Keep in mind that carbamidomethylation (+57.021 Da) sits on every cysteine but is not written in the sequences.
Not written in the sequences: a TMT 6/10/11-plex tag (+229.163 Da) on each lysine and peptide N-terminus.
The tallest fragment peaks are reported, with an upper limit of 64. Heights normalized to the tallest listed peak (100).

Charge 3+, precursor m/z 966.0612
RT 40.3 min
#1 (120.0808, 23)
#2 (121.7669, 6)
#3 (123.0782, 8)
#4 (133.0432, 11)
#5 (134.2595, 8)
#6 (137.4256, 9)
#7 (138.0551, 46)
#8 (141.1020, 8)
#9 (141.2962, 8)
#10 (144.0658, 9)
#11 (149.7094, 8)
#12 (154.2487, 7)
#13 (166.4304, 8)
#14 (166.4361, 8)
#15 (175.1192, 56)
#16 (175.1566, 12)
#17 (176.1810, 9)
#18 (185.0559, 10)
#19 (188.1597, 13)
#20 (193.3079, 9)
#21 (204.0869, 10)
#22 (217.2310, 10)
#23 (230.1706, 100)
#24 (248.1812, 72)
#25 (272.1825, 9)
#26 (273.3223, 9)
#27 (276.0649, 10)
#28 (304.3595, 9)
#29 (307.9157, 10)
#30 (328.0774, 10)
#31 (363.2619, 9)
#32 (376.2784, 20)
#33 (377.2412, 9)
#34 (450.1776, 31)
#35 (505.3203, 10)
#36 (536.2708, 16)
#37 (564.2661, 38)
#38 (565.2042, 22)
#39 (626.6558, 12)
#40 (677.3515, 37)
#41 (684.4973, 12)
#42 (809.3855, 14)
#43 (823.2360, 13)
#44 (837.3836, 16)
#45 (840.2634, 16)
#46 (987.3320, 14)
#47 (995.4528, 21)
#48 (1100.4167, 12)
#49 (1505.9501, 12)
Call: SCSLCGTSENDDQLLFCDDCDR, highly likely
Chemical formula: C110[13C]4H179N32[15N]O47S4
Theoretical neutral mass: 2895.1618 Da
Error: -0.0 ppm
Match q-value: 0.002
Labelled peaks:
y1: 175.12
y3: 450.18
y4: 565.20
y6: 840.26
y7: 987.33
y8: 1100.42
b3: 564.27
b4: 677.35
b5: 837.38
b7: 995.45
y6-NH3: 823.24
a3: 536.27
a5: 809.39
F immonium: 120.08
C(cam) immonium: 133.04
intact tag: 230.17

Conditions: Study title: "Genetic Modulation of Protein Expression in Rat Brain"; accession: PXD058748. Source organism: Rattus norvegicus. Recorded for this sample: material: whole brain. Protease used: trypsin. Acquired on Orbitrap Fusion with HCD.